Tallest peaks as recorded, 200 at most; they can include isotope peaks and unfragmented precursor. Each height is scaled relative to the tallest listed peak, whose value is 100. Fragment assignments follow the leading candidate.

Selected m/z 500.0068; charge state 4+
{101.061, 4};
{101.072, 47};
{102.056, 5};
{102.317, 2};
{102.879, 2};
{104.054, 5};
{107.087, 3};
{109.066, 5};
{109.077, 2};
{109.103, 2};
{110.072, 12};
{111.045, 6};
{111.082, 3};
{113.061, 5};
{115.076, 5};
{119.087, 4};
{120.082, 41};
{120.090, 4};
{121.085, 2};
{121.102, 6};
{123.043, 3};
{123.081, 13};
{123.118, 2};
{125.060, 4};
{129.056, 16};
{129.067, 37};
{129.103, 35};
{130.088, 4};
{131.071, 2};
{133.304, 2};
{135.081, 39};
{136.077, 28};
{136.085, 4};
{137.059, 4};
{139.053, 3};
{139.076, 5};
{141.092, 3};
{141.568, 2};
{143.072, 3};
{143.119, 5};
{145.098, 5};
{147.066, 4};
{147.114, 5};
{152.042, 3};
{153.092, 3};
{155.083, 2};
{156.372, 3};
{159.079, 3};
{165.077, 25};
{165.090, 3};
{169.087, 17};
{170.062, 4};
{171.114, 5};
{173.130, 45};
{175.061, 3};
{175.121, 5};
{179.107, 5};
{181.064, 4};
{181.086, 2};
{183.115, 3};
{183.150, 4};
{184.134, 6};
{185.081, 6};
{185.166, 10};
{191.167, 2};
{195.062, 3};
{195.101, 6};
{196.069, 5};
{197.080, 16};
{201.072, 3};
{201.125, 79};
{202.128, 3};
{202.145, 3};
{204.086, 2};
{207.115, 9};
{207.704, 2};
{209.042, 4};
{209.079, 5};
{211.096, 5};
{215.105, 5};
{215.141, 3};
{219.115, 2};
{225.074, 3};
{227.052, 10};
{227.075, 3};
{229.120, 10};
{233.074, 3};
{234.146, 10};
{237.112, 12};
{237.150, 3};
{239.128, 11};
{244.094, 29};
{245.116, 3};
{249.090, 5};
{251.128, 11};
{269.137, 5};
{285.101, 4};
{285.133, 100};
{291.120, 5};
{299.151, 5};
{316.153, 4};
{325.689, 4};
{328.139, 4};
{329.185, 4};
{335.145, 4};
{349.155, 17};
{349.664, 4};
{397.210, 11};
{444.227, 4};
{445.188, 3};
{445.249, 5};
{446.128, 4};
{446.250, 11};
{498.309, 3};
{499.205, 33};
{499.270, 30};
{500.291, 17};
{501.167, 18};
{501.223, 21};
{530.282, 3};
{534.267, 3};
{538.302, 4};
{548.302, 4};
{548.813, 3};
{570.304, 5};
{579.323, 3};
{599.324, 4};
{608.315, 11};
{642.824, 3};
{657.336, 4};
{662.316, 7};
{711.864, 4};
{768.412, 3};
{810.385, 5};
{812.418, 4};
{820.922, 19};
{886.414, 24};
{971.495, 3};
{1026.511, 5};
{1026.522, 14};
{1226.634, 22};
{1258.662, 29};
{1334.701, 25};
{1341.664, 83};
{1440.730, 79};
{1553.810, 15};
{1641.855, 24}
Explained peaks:
147.114: y1 +K
234.146: y2 +S
397.210: y3 +Y
534.267: y4 +H
1026.511: y9
570.304: y10^2+ +L
1226.634: y11 +S
1341.664: y12 +D
1440.730: y13 +V
1553.810: y14 +L
820.922: y15^2+ +S
129.067: b2 +GA
244.094: b3 +D
129.103: y1-18
130.088: y1-17
711.864: y13-18^2+
768.412: y14-18^2+
812.418: y15-17^2+
101.072: a2
316.153: internal DLS
110.072: immonium H
136.077: immonium Y
Hits:
#1 GADLSLVDSLGHNALHYSK (0.99)
Modifications: none
Precursor error: -1.7 ppm
Matched intensity: 30%
Bonds covered: 13 of 18
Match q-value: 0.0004
Source protein: Ankycorbin (Rai14, Q9EP71)
Position in protein: 208-226
Observed mass: 1995.998 Da
Stretches of unproven order: G1-A2, G11-L15

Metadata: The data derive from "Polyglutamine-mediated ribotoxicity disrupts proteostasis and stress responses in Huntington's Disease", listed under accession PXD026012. The study's record names Homo sapiens and Mus musculus. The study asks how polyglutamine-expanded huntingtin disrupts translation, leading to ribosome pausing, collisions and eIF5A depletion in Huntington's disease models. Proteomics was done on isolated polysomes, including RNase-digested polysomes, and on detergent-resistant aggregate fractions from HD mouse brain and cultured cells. Experimental condition: method: HCD, Orbitrap MS/MS peak list (MaxQuant). Proteolysis: trypsin. Charge deconvolution was applied to those fragments whose charge was readable.